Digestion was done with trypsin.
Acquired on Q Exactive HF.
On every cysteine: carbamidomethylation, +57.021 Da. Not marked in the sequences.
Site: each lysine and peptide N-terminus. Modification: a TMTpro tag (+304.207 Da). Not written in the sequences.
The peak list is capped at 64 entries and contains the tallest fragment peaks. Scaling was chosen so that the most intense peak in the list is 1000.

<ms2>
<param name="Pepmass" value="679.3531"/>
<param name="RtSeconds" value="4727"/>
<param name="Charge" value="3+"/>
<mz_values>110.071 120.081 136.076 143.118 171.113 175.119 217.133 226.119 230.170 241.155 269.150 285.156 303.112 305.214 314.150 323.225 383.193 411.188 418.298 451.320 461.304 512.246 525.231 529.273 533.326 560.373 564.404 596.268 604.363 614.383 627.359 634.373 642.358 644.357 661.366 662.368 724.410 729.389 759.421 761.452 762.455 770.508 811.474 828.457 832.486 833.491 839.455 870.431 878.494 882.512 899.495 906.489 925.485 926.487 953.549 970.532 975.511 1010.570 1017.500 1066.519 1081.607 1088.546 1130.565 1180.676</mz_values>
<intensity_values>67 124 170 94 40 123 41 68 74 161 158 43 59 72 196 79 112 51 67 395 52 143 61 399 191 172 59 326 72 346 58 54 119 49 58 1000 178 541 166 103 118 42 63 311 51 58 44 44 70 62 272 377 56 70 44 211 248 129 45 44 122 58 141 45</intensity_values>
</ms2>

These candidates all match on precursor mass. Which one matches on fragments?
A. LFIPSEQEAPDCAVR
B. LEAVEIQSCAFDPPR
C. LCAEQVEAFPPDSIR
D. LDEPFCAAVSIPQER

The answer is LDEPFCAAVSIPQER, option D. Matched b and y ions per candidate: 2 for A, 2 for B, 3 for C and 14 for D.

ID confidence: high, 99%
Fragment matches:
| m/z | ion |
|---|---|
| 120.081 | F immonium |
| 143.118 | AV-CO internal |
| 171.113 | AV internal |
| 175.119 | y1+ |
| 226.119 | PQ internal |
| 303.112 | CAA internal |
| 305.214 | whole tag |
| 418.298 | b1+ |
| 512.246 | y4-NH3+ |
| 529.273 | y4+ |
| 533.326 | b2+ |
| 634.373 | a3+ |
| 642.358 | y5+ |
| 644.357 | b3-H2O+ |
| 662.368 | b3+ |
| 729.389 | y6+ |
| 759.421 | b4+ |
| 828.457 | y7+ |
| 878.494 | a5+ |
| 899.495 | y8+ |
| 906.489 | b5+ |
| 970.532 | y9+ |
| 1066.519 | b6+ |
| 1130.565 | y10+ |